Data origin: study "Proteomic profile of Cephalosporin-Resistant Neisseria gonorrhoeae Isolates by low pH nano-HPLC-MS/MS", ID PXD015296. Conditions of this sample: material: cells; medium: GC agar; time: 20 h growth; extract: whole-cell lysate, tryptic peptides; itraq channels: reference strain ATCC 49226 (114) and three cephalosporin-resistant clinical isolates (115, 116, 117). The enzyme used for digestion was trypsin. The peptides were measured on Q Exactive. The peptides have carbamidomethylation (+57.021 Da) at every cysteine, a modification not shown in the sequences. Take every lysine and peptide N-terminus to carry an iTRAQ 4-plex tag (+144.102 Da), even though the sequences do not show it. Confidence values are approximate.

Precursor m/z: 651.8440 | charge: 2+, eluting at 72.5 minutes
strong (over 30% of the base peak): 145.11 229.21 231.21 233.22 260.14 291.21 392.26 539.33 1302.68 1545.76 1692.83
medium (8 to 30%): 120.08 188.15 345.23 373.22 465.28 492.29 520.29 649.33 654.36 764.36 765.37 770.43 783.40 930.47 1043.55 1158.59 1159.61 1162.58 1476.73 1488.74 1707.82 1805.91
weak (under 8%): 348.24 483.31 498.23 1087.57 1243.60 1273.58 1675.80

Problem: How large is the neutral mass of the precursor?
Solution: 1301.673 Da; that is (m/z − 1.00728) times 2.

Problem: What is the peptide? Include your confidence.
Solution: DLFEDFTK
Confidence: 99%
Other possibilities: none found

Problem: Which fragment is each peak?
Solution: 1302.68 precursor | 260.14 b1 | 291.21 y1 | 539.33 y3 | 145.11 tag ion | 392.26 y2 | 930.47 y6 | 654.36 y4 | 783.40 y5 | 764.36 b5 | 373.22 b2 | 1043.55 y7 | 492.29 a3 | 120.08 Imm-F | 345.23 a2 | 649.33 b4 | 520.29 b3

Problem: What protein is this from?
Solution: UDP-N-acetylmuramate--L-alanine ligase (murC, Q5F6L9), residues 376 to 383.